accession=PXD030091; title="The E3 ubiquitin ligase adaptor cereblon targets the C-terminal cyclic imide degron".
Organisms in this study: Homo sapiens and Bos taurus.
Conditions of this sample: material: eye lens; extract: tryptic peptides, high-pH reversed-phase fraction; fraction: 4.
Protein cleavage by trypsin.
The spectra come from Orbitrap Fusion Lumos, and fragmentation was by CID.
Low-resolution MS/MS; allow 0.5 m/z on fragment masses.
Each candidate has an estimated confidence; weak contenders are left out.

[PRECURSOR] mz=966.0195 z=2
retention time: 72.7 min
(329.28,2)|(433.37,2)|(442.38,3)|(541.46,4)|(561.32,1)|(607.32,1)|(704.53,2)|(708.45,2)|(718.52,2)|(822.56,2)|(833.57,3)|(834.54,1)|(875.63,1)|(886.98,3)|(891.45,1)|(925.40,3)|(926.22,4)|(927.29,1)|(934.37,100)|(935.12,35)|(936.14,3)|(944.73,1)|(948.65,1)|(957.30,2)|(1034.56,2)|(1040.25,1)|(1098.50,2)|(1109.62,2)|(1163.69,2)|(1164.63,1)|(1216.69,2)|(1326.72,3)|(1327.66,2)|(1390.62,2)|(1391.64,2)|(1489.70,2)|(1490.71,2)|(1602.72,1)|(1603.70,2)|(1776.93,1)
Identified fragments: 433.37 is y2 +GK(tmt), 708.45 is y4 +FQ, 822.56 is y5 +N, 1390.62 is y9, 329.28 is b1 +(tmt)-V, 442.38 is b2 +I, 541.46 is b3 +V, 704.53 is b4 +Y, 833.57 is b5 +E, 1109.62 is b7 +M(ox)E, 834.54 is b5 isotope, 1391.64 is y9 isotope
Candidate: (tmt)-VIVYEM(ox)ENFQGK(tmt)
Certainty: firm, 99%
Close rivals: -
PTMs: a TMT 6/10/11-plex tag on the N-terminus, oxidation on M6 and a TMT 6/10/11-plex tag on K12
Chemical formula: C82[13C]8H141N17[15N]2O25S
Theoretical neutral mass: 1930.0276 Da
Mass error: -1.6 ppm
Share of listed intensity explained: 13%
Neutral mass: 1930.024 Da